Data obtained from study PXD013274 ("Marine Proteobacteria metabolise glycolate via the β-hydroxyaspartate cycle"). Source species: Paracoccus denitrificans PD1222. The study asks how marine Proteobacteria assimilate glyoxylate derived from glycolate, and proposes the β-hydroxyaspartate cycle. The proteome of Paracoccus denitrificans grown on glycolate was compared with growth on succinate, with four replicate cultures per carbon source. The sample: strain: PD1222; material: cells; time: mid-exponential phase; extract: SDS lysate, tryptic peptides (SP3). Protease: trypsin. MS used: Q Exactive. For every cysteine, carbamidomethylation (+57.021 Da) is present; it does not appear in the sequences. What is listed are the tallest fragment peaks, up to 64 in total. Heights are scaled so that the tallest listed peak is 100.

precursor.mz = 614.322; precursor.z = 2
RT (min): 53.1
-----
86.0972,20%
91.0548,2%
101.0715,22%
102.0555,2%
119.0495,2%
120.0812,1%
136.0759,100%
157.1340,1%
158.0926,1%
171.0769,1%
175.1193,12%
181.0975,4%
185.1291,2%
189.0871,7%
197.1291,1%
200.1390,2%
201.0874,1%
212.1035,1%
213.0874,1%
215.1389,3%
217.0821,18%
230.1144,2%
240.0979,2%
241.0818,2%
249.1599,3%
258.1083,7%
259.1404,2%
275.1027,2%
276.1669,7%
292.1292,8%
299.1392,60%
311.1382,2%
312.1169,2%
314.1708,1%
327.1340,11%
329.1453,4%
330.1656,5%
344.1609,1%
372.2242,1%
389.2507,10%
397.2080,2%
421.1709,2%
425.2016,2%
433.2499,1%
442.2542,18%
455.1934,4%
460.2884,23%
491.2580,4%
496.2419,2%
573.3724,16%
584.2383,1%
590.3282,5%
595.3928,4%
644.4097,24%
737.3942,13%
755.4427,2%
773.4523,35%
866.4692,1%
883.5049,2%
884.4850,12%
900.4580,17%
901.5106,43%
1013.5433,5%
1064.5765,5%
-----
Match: YYQEALALTR
Estimated probability: 0.99
Alternatives: n/a
Molecular formula: C56H86N14O17
Monoisotopic mass: 1226.6295 Da
Matched intensity: 81%
Protein's organism: Paracoccus denitrificans
Measured neutral mass: 1226.629 Da
Labelled peaks:
Imm-Y	136.0759
a2	299.1392
y8	901.5106
y7	773.4523
y6	644.4097
y4	460.2884
Imm-Q	101.0715
Imm-L/I	86.0972
y8-H2O 2+	442.2542
y5	573.3724
y8-NH3	884.4850
y1	175.1193
b2	327.1340
y3	389.2507
internal YQ	292.1292
internal QE	258.1083
y2	276.1669
y9	1064.5765
b3	455.1934
internal QEA	329.1453
internal LT	215.1389
y8-H2O	883.5049
internal YQE	421.1709
y2-NH3	259.1404
internal QE-CO	230.1144
internal AL	185.1291
Imm-E	102.0555
y7-H2O	755.4427
internal QE-H2O	240.0979
internal EA	201.0874
internal LT-H2O	197.1291
y3-NH3	372.2242
b4	584.2383
y1-NH3	158.0926
internal EAL	314.1708
internal AL-CO	157.1340